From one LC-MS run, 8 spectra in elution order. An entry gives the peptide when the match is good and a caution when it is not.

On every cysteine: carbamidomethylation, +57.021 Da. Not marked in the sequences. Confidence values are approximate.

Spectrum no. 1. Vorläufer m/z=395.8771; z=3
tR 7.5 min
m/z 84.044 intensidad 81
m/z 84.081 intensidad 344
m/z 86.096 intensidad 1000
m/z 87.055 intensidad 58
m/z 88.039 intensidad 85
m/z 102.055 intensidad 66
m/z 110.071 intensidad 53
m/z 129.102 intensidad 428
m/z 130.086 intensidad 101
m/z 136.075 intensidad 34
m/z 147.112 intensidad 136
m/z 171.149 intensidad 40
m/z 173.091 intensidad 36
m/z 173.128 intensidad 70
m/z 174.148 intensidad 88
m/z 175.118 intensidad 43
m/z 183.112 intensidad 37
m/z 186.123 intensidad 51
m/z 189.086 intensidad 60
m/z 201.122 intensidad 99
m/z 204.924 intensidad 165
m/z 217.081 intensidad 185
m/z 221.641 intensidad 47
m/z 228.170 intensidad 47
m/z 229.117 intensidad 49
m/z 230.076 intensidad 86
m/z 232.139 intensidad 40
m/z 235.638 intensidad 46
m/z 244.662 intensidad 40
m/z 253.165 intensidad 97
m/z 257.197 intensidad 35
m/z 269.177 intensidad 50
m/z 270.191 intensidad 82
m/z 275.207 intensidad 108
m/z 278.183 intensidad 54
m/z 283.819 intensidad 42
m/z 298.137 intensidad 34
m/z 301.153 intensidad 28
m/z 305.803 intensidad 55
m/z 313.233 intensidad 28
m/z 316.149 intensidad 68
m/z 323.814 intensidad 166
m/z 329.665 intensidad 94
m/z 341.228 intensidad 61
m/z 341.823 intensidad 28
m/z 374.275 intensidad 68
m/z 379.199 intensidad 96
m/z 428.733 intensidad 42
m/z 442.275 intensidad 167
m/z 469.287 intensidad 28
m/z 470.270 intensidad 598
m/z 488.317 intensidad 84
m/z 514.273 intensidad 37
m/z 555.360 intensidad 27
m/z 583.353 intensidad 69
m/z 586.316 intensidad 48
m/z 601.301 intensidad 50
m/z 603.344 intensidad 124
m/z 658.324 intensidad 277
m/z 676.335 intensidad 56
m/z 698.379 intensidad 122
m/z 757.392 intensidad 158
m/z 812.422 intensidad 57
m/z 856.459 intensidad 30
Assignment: LSEVVGSGKD[-18.0106]GR
P(correct): 0.70
Other contenders: LSEVVGS[-18.0106]GKDGR (0.15)
Same sequence; the site is what is uncertain.
Labelled peaks, assuming the first: 84.044 -> immonium E-H2O | 84.081 -> immonium K-NH3 | 86.096 -> immonium L/I | 102.055 -> immonium E | 173.128 -> a2 | 175.118 -> y1 | 183.112 -> b2-H2O | 201.122 -> b2 | 232.139 -> y2 | 298.137 -> int(SEV-H2O) | 301.153 -> y6^2 | 316.149 -> int(SEV) | 329.665 -> y7^2 | 379.199 -> y8^2 | 428.733 -> y9^2 | 514.273 -> y5 | 601.301 -> y6 | 658.324 -> y7 | 757.392 -> y8 | 856.459 -> y9

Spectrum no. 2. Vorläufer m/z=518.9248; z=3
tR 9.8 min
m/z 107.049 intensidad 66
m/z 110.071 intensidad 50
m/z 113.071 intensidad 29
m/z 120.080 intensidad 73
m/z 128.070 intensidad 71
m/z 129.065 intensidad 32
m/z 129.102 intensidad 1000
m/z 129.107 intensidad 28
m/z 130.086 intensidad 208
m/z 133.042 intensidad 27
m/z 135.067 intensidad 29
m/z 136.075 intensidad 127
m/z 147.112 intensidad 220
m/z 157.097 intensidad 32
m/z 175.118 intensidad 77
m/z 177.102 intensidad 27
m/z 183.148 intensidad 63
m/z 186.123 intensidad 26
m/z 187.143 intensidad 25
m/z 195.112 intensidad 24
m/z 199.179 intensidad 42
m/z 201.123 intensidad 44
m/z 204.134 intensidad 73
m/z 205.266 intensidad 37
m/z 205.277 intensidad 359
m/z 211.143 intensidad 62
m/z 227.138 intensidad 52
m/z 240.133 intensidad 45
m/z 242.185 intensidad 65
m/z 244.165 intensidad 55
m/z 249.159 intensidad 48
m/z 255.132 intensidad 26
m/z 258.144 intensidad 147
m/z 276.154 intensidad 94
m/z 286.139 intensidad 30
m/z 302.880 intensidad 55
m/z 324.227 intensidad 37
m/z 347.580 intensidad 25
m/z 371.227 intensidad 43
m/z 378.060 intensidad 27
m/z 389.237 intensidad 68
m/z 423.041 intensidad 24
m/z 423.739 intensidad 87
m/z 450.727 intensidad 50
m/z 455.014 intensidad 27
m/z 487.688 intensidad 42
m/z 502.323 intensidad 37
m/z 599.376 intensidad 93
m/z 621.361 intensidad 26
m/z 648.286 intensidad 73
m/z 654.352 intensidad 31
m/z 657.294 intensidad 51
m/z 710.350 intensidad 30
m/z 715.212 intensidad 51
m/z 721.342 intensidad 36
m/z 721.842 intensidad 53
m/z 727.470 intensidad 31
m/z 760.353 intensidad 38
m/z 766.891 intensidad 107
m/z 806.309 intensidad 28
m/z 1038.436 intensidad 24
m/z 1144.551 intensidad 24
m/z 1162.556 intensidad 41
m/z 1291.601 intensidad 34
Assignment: LKECCDKPLLEK and a sodium ion in place of a proton (+21.982 Da), position not fixed by the fragments
P(correct): 0.90
Labelled peaks: 129.102 -> y1-H2O | 130.086 -> y1-NH3 | 133.042 -> immonium C(cam) | 147.112 -> y1 | 242.185 -> b2 | 258.144 -> y2-H2O | 276.154 -> y2 | 324.227 -> int(PLL) | 371.227 -> y3-H2O | 389.237 -> y3 | 502.323 -> y4 | 599.376 -> y5 | 648.286 -> y10-H2O^2 | 657.294 -> y10^2 | 721.342 -> y11^2 | 721.842 -> y11^2 M+1 | 727.470 -> y6 | 1144.551 -> y9-H2O | 1162.556 -> y9

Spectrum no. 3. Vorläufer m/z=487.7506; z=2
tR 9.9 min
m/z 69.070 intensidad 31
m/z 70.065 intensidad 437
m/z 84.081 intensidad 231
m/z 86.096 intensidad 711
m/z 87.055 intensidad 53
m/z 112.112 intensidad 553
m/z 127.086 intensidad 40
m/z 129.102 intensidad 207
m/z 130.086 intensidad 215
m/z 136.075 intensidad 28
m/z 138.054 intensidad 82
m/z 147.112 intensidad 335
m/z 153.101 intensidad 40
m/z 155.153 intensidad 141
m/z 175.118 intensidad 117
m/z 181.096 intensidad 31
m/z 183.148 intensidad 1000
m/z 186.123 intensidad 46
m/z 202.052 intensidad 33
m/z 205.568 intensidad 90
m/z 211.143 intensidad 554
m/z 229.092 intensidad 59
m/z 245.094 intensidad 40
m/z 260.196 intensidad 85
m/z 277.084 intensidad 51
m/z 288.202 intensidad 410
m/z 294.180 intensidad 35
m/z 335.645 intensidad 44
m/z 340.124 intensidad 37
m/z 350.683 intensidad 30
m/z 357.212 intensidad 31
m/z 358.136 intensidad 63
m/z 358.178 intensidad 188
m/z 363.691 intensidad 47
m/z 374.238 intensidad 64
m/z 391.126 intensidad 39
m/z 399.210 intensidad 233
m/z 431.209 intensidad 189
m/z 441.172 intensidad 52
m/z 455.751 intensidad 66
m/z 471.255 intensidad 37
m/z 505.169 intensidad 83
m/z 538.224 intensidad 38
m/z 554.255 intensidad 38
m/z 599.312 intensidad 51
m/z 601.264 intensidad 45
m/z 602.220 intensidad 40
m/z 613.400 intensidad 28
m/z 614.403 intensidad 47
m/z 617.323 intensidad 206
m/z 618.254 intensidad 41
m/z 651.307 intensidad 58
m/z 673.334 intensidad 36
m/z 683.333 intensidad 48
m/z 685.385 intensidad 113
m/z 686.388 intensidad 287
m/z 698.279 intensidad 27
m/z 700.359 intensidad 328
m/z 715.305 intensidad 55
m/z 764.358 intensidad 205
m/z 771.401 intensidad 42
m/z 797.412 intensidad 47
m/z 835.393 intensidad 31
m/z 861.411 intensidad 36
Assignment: [+26.0157]-LAM[+15.9949]ENNIK
P(correct): 0.85
Other contenders: other (0.15)
Labelled peaks: 84.081 -> immonium K-NH3 | 86.096 -> immonium L/I | 87.055 -> immonium N | 112.112 -> a1 | 129.102 -> y1-H2O | 130.086 -> y1-NH3 | 147.112 -> y1 | 183.148 -> a2 | 211.143 -> b2 | 229.092 -> int(NN) | 260.196 -> y2 | 277.084 -> int(M[+15.9949]E) | 294.180 -> b3-CH4SO | 340.124 -> int(ENN-H2O) | 357.212 -> y3-NH3 | 358.136 -> int(ENN) | 358.178 -> b3 | 374.238 -> y3 | 391.126 -> int(M[+15.9949]EN) | 455.751 -> parent-CH4SO^2 | 471.255 -> y4-NH3 | 505.169 -> int(M[+15.9949]ENN) | 599.312 -> y5-H2O | 601.264 -> b5 | 617.323 -> y5 | 651.307 -> b6-CH4SO | 698.279 -> b6-NH3 | 700.359 -> y6-CH4SO | 715.305 -> b6 | 764.358 -> y6 | 771.401 -> y7-CH4SO | 835.393 -> y7

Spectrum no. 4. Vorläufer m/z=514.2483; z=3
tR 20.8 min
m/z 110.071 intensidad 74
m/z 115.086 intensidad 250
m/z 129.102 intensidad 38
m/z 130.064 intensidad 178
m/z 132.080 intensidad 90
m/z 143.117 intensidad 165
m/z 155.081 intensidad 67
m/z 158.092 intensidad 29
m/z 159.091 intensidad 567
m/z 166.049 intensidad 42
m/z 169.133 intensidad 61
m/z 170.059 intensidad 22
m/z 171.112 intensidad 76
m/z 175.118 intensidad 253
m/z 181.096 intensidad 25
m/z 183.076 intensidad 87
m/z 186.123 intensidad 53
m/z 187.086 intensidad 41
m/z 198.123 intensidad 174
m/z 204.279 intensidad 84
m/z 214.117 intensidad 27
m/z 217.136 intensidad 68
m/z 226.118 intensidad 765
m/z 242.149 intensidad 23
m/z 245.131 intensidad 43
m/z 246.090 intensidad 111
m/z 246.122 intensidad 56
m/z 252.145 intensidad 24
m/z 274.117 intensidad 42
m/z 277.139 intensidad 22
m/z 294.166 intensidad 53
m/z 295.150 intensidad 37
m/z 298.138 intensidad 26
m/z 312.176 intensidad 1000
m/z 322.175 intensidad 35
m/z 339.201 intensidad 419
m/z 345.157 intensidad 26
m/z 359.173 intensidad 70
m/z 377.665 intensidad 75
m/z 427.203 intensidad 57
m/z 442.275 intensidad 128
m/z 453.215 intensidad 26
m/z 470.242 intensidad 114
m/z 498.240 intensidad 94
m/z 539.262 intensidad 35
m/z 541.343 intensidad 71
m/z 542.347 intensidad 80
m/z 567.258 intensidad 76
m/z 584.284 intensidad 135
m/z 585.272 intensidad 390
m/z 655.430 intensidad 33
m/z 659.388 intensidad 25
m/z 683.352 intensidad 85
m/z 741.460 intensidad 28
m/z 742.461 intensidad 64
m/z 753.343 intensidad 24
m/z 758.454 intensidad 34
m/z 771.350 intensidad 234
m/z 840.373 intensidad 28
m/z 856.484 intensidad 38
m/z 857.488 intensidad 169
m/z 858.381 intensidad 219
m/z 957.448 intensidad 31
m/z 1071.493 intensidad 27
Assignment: [+26.0157]-AQIMNVSWSADHR
P(correct): 0.90
Labelled peaks: 110.071 -> immonium H | 158.092 -> y1-NH3 | 159.091 -> immonium W | 175.118 -> y1 | 186.123 -> int(NV-CO) | 198.123 -> a2 | 214.117 -> int(NV) | 217.136 -> int(IM-CO) | 226.118 -> b2 | 242.149 -> int(QI) | 245.131 -> int(IM) | 246.090 -> int(MN) | 246.122 -> int(SW-CO) | 274.117 -> int(SW) | 294.166 -> y2-H2O | 295.150 -> y2-NH3 | 312.176 -> y2 | 322.175 -> b3-NH3 | 339.201 -> b3 | 345.157 -> int(MNV) | 359.173 -> int(IMN) | 377.665 -> y6-NH3^2 | 427.203 -> y3 | 453.215 -> b4-NH3 | 470.242 -> b4 | 498.240 -> y4 | 567.258 -> b5-NH3 | 584.284 -> b5 | 585.272 -> y5 | 683.352 -> b6 | 753.343 -> y6-H2O | 771.350 -> y6 | 840.373 -> y7-H2O | 858.381 -> y7 | 957.448 -> y8 | 1071.493 -> y9

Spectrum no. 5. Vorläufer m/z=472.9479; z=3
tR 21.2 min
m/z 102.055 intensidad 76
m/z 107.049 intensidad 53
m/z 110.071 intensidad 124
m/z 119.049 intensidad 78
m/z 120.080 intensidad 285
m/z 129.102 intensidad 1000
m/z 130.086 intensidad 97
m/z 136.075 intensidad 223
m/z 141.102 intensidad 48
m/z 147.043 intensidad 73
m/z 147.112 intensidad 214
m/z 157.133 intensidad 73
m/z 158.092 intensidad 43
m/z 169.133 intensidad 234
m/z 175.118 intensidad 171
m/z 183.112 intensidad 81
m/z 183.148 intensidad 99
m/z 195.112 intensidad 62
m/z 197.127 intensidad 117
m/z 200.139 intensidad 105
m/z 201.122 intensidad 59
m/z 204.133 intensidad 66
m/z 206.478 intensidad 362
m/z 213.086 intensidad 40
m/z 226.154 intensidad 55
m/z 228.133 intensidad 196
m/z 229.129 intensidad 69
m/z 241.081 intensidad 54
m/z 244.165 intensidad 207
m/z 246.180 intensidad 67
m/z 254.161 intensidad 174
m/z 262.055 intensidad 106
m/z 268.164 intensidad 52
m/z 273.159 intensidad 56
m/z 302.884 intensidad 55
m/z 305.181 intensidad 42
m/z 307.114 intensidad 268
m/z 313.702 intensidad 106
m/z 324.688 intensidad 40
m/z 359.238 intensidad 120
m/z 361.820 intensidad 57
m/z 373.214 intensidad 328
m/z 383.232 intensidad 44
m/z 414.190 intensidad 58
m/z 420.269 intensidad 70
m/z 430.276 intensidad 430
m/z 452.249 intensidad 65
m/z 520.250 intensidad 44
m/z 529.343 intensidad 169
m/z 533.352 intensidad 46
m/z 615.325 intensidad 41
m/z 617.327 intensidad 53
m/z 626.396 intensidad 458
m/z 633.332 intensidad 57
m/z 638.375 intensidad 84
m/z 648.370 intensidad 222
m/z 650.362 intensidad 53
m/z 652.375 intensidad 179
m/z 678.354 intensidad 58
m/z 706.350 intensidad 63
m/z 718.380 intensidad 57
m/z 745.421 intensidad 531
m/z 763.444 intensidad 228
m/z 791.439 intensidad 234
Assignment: LREELKPVALAR + a sodium ion in place of a proton (+21.982 Da) (site open)
P(correct): 0.90
Labelled peaks: 102.055 -> immonium E | 158.092 -> y1-NH3 | 175.118 -> y1 | 229.129 -> y2-NH3 | 268.164 -> int(PVA) | 313.702 -> y6^2 | 359.238 -> y3 | 430.276 -> y4 | 529.343 -> y5 | 626.396 -> y6 | 652.375 -> y11^2 | 763.444 -> a6 | 791.439 -> b6

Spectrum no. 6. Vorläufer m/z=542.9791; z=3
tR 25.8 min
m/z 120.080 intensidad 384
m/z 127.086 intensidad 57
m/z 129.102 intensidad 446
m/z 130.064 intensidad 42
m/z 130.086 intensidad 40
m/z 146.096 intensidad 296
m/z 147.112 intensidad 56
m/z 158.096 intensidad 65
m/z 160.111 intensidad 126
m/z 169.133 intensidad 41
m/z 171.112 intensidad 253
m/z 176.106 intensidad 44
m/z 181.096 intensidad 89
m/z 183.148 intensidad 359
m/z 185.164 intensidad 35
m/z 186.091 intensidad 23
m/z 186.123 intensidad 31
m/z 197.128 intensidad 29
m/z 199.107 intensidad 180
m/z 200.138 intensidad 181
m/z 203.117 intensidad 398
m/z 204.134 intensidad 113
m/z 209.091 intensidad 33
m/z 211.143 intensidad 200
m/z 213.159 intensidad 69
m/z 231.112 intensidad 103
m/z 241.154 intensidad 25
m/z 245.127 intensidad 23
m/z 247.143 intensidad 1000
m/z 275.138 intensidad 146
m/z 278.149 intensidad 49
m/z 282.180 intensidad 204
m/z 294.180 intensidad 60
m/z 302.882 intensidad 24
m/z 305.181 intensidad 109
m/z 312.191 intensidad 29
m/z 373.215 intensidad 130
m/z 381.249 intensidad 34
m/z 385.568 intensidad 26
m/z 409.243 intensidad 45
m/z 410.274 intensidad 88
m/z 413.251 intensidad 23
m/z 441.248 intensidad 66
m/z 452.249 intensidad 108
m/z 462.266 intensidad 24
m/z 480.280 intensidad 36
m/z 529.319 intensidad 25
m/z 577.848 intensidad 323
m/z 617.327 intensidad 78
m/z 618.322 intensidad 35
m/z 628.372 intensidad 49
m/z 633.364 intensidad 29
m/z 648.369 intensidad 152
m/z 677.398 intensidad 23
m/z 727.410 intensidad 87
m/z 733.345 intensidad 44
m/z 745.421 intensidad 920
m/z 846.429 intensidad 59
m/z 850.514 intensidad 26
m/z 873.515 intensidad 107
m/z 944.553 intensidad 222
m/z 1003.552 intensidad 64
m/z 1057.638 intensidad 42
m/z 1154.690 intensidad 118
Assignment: [+26.0157]-TFPTPIAKPPVFTGK
P(correct): 0.80
Other contenders: other (0.20)
Labelled peaks: 120.080 -> immonium F | 129.102 -> y1-H2O | 130.086 -> y1-NH3 | 147.112 -> y1 | 169.133 -> int(PV-CO) | 171.112 -> int(PT-CO) | 181.096 -> int(PT-H2O) | 183.148 -> int(PI-CO) | 186.123 -> y2-H2O | 197.128 -> int(PV) | 199.107 -> int(PT) | 200.138 -> int(AK) | 204.134 -> y2 | 211.143 -> int(PI) | 245.127 -> int(FP) | 247.143 -> a2 | 275.138 -> b2 | 282.180 -> int(PIA) | 294.180 -> int(PPV) | 305.181 -> y3 | 312.191 -> int(TPI) | 373.215 -> y7^2 | 409.243 -> int(PTPI) | 410.274 -> int(PIAK) | 441.248 -> int(PPVF) | 452.249 -> y4 | 480.280 -> int(PTPIA) | 529.319 -> y10^2 | 577.848 -> y11^2 | 628.372 -> y12^2 | 648.369 -> y6 | 727.410 -> y7-H2O | 745.421 -> y7 | 873.515 -> y8 | 944.553 -> y9 | 1057.638 -> y10 | 1154.690 -> y11

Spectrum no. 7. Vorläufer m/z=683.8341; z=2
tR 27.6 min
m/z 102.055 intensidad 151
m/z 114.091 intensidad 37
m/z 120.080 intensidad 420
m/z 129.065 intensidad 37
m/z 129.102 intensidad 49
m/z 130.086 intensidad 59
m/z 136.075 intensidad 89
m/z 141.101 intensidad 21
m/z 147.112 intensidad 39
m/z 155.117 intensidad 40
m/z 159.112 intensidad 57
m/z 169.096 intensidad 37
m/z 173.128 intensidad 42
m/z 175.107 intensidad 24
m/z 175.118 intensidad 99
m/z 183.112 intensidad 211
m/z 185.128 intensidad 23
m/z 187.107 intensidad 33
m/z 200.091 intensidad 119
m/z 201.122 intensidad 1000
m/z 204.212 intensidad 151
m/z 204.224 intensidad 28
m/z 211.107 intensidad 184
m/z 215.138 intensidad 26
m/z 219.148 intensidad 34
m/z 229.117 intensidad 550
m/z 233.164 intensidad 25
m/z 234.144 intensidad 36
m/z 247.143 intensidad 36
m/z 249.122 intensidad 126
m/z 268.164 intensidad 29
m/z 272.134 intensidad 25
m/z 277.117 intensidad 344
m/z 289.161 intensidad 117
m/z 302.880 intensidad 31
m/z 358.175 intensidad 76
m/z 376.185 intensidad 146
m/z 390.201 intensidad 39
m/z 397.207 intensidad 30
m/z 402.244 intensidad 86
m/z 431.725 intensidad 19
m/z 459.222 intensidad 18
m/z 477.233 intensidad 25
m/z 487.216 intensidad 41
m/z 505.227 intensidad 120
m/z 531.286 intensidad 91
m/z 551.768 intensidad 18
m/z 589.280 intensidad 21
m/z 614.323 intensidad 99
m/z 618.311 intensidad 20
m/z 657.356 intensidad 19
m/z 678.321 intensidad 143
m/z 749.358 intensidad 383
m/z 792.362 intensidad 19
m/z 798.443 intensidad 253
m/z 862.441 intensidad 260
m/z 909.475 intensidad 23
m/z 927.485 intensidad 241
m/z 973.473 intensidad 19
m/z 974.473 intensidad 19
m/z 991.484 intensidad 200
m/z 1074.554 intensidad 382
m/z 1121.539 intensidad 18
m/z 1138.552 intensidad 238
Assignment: [+42.0106]-SVFEIAM[+15.9949]ELNR
P(correct): 0.80
Other contenders: other (0.20)
Labelled peaks: 102.055 -> a1 | 120.080 -> immonium F | 175.118 -> y1 | 185.128 -> int(IA) | 201.122 -> a2 | 211.107 -> b2-H2O | 219.148 -> int(VF-CO) | 229.117 -> b2 | 247.143 -> int(VF) | 249.122 -> int(FE-CO) | 272.134 -> y2-NH3 | 277.117 -> int(FE) | 289.161 -> y2 | 358.175 -> b3-H2O | 376.185 -> b3 | 390.201 -> int(FEI) | 402.244 -> y3 | 431.725 -> y7^2 | 477.233 -> a4 | 487.216 -> b4-H2O | 505.227 -> b4 | 531.286 -> y4 | 614.323 -> y5-CH4SO | 618.311 -> b5 | 678.321 -> y5 | 749.358 -> y6 | 798.443 -> y7-CH4SO | 862.441 -> y7 | 927.485 -> y8-CH4SO | 973.473 -> y8-H2O | 974.473 -> y8-H2O M+1 | 991.484 -> y8 | 1074.554 -> y9-CH4SO | 1138.552 -> y9

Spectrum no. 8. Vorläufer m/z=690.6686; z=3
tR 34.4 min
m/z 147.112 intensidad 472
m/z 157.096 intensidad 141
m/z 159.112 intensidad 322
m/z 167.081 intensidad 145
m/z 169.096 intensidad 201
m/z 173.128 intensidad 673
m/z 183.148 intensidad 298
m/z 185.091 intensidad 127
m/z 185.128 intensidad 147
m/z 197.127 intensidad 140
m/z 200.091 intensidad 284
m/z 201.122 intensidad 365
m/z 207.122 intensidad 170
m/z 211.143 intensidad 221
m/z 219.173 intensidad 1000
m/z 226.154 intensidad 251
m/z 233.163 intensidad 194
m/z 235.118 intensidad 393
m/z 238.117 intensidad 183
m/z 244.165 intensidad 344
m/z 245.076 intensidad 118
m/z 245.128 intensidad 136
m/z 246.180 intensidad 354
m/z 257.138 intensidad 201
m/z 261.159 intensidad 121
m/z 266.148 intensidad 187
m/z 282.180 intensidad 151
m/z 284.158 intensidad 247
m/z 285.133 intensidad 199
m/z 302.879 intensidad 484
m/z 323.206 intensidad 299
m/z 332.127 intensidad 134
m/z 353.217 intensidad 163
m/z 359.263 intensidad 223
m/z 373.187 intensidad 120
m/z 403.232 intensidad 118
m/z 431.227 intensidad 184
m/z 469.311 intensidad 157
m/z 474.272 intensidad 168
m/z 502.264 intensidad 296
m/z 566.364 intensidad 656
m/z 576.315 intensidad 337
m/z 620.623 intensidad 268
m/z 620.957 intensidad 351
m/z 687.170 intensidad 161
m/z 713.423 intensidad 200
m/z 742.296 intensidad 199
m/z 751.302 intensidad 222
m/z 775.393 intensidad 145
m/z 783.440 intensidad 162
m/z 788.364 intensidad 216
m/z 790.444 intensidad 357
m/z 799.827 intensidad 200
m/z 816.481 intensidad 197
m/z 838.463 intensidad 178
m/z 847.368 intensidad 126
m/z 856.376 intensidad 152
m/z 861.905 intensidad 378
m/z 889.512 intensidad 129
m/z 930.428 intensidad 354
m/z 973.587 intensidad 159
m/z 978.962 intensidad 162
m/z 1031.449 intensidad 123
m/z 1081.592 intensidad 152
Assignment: IPHFGYCDEIDLTQLVK + a sodium ion in place of a proton (+21.982 Da) (site open)
P(correct): 0.90
Labelled peaks: 147.112 -> y1 | 183.148 -> a2 | 211.143 -> b2 | 244.165 -> y4^2 | 246.180 -> y2 | 359.263 -> y3 | 469.311 -> y4-H2O | 620.623 -> y15^3 | 620.957 -> y15^3 M+1 | 788.364 -> y13^2 | 816.481 -> y7 | 847.368 -> b14-H2O^2 | 856.376 -> b14^2 | 861.905 -> y14^2 | 930.428 -> y15^2 | 978.962 -> y16^2

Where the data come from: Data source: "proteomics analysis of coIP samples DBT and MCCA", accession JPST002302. The specimen is from Mus musculus. Recorded for this sample: genotype: wild type; treatment: anti-DBT antibody pull-down. Cleaved with trypsin. The fragmentation method was HCD, and the measurements were made on Q Exactive.